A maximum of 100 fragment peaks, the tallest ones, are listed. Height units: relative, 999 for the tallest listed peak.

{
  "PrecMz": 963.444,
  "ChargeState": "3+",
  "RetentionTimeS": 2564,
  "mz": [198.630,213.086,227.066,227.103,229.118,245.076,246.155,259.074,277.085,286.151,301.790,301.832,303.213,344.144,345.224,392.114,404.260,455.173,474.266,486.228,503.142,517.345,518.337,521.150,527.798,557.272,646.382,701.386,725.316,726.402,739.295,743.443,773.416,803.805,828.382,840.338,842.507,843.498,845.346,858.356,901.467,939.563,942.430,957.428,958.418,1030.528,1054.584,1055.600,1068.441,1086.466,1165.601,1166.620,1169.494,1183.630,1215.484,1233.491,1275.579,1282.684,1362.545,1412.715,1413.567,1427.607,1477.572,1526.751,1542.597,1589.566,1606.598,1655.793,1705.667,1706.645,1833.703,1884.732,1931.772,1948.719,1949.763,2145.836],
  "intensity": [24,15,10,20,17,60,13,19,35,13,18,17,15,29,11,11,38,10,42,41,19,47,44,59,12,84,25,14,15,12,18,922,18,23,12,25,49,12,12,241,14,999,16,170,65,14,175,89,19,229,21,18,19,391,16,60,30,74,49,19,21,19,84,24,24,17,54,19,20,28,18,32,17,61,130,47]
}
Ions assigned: 213.09 -> DP internal, 227.07 -> ED-H2O internal, 227.10 -> PE internal, 229.12 -> VE internal, 245.08 -> ED internal, 259.07 -> EM[+15.9949]-H2O internal, 277.09 -> EM[+15.9949] internal, 286.15 -> b2, 303.21 -> y2, 344.14 -> EDV internal, 392.11 -> M[+15.9949]ED internal, 404.26 -> y3, 486.23 -> b4, 517.35 -> y4, 521.15 -> EM[+15.9949]ED internal, 527.80 -> y9++, 557.27 -> b5, 646.38 -> y5, 725.32 -> b7-H2O, 726.40 -> y6-NH3, 739.30 -> b13++, 743.44 -> y6, 803.81 -> b14++, 840.34 -> b8-H2O, 842.51 -> y7, 858.36 -> b8, 939.56 -> y8, 957.43 -> b9, 1054.58 -> y9, 1068.44 -> b10-H2O, 1086.47 -> b10, 1165.60 -> y10-H2O, 1166.62 -> y10-NH3, 1183.63 -> y10, 1215.48 -> b11-H2O, 1233.49 -> b11, 1282.68 -> y11, 1362.55 -> b12, 1413.57 -> b13-CH4SO, 1477.57 -> b13, 1526.75 -> y13, 1589.57 -> b14-NH3, 1606.60 -> b14, 1655.79 -> y14, 1705.67 -> b15, 1931.77 -> b17-H2O, 1949.76 -> b17, 2145.84 -> b19
Suggested sequence: EREAAGEDVEM[+15.9949]EDEVEDPVPELTKR
Confidence in the match: secure, 99%
Runners-up: -
Share of listed intensity explained: 86%
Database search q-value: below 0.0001
Taxon: Sordaria macrospora
Measured neutral mass: 2887.310 Da
Residues whose order the peaks leave open: E1-R2, E3-A4, G6-D8, K24-R25

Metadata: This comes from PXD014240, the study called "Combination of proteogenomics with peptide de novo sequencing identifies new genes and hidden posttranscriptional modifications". Origin (species): Sordaria macrospora. Experimental condition: strain: R19027 (wild type); genotype: wild type; genome: PRJNA391581; material: mycelium; time: 7 days; medium: BMM liquid medium; method: trypsin digestion, pH 8. Proteins were cut into peptides with trypsin.